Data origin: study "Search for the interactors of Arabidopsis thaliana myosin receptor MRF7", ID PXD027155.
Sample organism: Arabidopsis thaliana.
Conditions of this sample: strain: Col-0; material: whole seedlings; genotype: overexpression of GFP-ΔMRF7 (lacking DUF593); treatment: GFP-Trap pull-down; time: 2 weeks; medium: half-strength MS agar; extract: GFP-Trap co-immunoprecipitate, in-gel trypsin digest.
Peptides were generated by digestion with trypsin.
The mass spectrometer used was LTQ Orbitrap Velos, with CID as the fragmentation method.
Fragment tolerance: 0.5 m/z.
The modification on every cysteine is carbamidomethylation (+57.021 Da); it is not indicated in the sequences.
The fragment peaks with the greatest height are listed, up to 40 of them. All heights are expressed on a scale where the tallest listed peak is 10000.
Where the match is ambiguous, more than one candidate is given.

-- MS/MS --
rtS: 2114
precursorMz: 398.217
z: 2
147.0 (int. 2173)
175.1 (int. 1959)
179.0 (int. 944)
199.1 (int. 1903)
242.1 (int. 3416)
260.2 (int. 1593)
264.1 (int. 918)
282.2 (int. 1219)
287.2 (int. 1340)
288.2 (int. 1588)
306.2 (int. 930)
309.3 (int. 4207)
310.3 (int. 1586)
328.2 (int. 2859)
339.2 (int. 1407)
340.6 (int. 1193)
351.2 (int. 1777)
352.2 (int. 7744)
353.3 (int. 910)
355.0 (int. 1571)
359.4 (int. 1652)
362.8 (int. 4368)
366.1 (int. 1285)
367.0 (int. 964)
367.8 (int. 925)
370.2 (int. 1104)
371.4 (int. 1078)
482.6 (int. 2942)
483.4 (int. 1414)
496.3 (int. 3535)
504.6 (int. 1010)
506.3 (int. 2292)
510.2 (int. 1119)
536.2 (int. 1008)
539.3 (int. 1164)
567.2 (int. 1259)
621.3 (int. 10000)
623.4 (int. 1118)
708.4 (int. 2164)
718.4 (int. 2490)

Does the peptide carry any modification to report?
No.

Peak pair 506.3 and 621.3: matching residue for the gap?
The interval measures 115.0 and matches aspartate (D), residue mass 115.0.

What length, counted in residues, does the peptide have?
The peptide is 7 residues long.

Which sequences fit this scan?
SSDFVIK 99%

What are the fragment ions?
{"260.2": "y_2", "359.4": "y_3", "506.3": "y_4", "621.3": "y_5", "708.4": "y_6", "175.1": "b_2", "536.2": "b_5", "147.0": "a_2 or y_1"}

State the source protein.
Cytochrome B5 isoform D (CYTB5-D, Q9ZWT2), residues 106 to 112.

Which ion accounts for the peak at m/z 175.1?
Assignment for m/z 175.1: b_2, i.e. the first 2 residues (SS), charge 1+.

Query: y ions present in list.
y2, y3, y4, y5 and y6.

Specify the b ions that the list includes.
b2 and b5.